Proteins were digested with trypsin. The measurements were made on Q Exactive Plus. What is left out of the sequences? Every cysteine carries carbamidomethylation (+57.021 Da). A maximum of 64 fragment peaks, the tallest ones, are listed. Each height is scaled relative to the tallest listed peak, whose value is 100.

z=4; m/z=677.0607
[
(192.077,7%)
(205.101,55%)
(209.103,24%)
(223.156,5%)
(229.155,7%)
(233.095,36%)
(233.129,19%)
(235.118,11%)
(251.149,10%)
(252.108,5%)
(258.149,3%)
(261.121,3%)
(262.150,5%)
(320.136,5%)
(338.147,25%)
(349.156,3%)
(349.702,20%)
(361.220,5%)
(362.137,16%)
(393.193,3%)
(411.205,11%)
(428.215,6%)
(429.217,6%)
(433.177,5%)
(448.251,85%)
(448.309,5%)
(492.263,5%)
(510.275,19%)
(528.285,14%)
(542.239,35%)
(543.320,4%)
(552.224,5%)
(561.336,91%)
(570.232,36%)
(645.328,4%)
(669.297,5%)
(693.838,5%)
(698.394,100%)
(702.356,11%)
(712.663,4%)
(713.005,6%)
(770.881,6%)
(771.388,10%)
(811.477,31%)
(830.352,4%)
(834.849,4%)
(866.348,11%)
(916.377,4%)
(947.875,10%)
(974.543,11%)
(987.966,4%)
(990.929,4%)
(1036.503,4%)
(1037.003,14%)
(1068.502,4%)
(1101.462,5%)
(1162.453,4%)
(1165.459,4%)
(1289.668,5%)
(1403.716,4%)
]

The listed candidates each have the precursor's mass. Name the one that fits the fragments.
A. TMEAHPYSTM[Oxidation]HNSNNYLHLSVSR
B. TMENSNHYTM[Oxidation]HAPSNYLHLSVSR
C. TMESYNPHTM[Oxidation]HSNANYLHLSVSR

A
The number of matched b and y ions is 23 for A, 12 for B and 12 for C.

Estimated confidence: 99%
Peaks accounted for: 205.101 a2 | 209.103 internal AH | 223.156 internal LH-CO | 233.095 b2 | 233.129 internal PY-CO | 235.118 internal HP | 251.149 internal LH | 252.108 internal HN | 261.121 internal PY | 262.150 y2 | 320.136 internal EAH-H2O | 338.147 internal EAH | 349.702 y6(2+) | 361.220 y3 | 362.137 b3 | 433.177 b4 | 448.251 y4 | 542.239 a5 | 543.320 y5-H2O | 552.224 b5-H2O | 561.336 y5 | 570.232 b5 | 645.328 y11(2+) | 693.838 y12-NH3(2+) | 698.394 y6 | 702.356 y12(2+) | 712.663 y18(3+) | 770.881 y13(2+) | 771.388 y13(2+) M+1 | 811.477 y7 | 830.352 b7 | 866.348 b15(2+) | 947.875 b16(2+) | 974.543 y8 | 1036.503 y18-CH4SO(2+) | 1068.502 y18(2+) | 1101.462 b10-CH4SO | 1165.459 b10 | 1289.668 y11 | 1403.716 y12